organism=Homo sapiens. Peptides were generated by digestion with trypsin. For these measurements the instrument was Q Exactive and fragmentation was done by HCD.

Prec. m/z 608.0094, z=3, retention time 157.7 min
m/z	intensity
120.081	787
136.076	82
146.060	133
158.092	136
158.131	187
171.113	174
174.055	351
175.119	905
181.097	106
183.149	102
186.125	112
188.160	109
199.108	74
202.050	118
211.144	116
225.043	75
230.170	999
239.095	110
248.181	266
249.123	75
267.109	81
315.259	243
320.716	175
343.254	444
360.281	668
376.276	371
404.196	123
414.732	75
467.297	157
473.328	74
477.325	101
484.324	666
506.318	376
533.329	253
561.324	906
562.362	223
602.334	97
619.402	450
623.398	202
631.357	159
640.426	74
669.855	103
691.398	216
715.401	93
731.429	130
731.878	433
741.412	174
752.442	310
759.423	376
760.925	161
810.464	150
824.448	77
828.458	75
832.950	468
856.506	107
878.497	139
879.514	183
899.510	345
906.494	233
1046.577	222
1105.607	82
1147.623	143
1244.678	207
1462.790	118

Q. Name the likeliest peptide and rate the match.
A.
1. [TMT6plex]-LW[Dioxidation]PTFFERPLVR, probability 90%

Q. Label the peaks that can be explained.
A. 175.119 = y1, 484.324 = y4, 640.426 = y5, 320.716 = y5++, 631.357 = y10++, 343.254 = b1, 561.324 = b2, 759.423 = b4, 906.494 = b5, 669.855 = b8++, 158.092 = y1-NH3, 467.297 = y4-NH3, 623.398 = y5-NH3, 752.442 = y6-NH3, 899.510 = y7-NH3, 1046.577 = y8-NH3, 1147.623 = y9-NH3, 1244.678 = y10-NH3, 731.878 = y11-NH3++, 741.412 = b4-H2O, 315.259 = a1, 533.329 = a2, 731.429 = a4, 878.497 = a5, 602.334 = precursor-NH3+++, 171.113 = int(PT-CO), 181.097 = int(PT-H2O), 183.149 = int(PL-CO), 199.108 = int(PT), 211.144 = int(PL), 249.123 = int(TF), 120.081 = imm F, 230.170 = tag ion

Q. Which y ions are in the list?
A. y1, y4, y5 and y10.

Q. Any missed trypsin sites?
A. Missed cleavages: none.